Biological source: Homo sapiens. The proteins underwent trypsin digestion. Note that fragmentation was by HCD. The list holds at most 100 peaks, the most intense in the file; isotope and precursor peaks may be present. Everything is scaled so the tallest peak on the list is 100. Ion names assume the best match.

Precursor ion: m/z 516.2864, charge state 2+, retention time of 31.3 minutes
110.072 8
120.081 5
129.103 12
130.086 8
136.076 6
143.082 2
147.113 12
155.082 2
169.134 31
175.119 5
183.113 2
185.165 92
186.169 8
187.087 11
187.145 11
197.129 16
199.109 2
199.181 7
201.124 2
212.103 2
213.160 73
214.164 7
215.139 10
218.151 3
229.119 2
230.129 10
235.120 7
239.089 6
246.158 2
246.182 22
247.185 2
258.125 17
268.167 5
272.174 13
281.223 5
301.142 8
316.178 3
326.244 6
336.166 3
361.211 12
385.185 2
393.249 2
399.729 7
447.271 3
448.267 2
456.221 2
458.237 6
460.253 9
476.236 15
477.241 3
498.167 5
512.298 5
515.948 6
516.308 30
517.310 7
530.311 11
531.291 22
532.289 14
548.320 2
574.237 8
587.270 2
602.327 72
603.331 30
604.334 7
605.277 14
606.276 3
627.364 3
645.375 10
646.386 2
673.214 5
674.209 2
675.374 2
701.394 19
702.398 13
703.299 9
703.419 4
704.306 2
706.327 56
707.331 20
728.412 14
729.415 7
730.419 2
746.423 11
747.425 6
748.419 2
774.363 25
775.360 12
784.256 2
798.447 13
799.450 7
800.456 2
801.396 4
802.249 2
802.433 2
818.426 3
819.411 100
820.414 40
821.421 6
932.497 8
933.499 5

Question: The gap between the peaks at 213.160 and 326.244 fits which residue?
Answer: Gap of 113.084 observed, consistent with residue mass 113.084 for leucine or isoleucine (L/I).

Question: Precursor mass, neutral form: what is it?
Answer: From (m/z − 1.00728) × 2 we get 1030.558 Da.

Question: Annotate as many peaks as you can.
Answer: 147.11 = y1+ +K | 246.18 = y2+ +V | 361.21 = y3+ +D | 476.24 = y4+ +N(deam) | 605.28 = y5+ +E | 706.33 = y6+ +T | 819.41 = y7+ +I | 932.50 = y8+ +L | 213.16 = b2+ +VL | 326.24 = b3+ +I | 129.10 = y1-H2O+ | 130.09 = y1-NH3+ | 587.27 = y5-H2O+ | 801.40 = y7-H2O+ | 458.24 = y8-NH3++ | 185.17 = a2+ | 187.15 = internal-IT-CO | 197.13 = internal-IT-H2O | 215.14 = internal-IT | 186.17 = a2+ isotope | 214.16 = b2+ isotope | 247.19 = y2+ isotope | 477.24 = y4+ isotope | 606.28 = y5+ isotope | 707.33 = y6+ isotope | 820.41 = y7+ isotope | 821.42 = y7+ 2nd isotope | 933.50 = y8+ isotope

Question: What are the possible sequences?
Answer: VLITEN(deam)DVK
Reliability: 99%

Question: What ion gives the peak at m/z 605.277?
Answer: The ion y5+ gives the peak at m/z 605.277; it corresponds to the last 5 residues (ENDVK), charge 1+.